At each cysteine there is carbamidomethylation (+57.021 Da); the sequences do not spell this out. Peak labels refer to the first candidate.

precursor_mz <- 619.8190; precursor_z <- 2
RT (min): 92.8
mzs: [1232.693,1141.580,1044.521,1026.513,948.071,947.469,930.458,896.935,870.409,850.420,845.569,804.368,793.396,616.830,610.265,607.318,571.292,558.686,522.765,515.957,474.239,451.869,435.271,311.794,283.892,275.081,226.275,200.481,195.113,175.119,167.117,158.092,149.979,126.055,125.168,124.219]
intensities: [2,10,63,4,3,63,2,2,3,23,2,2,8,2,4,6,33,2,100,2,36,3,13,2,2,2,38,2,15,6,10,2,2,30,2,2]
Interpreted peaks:
175.119 y1
435.271 y3
607.318 y5
793.396 y6
850.420 y7
947.469 y8
474.239 y8++
1044.521 y9
522.765 y9++
1141.580 y10
571.292 y10++
195.113 b2
804.368 b8
158.092 y1-NH3
1026.513 y9-H2O
167.117 a2
610.265 PPGWGD internal
Peptide: PPPPGWGDFLR
Certainty: almost certain
Not ruled out: none found
Modified residues: none
Molecular formula: C60H83N15O14
Calculated monoisotopic mass: 1237.6244 Da
Mass error: -0.8 ppm
Cleavages seen: 8 of 10
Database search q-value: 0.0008
Source protein: Uncharacterized protein (CHLRE_08g358548v5, A0A2K3DG75)
Residues: 55-65
Residues whose order the peaks leave open: G7-D8, F9-L10

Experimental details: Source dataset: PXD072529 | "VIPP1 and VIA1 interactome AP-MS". Species in the dataset: Synechocystis sp. PCC 6803 and Chlamydomonas reinhardtii. Sample conditions: extract: co-immunoprecipitation eluate, in-gel trypsin digest. Proteolysis: trypsin. Peptides were fragmented with HCD.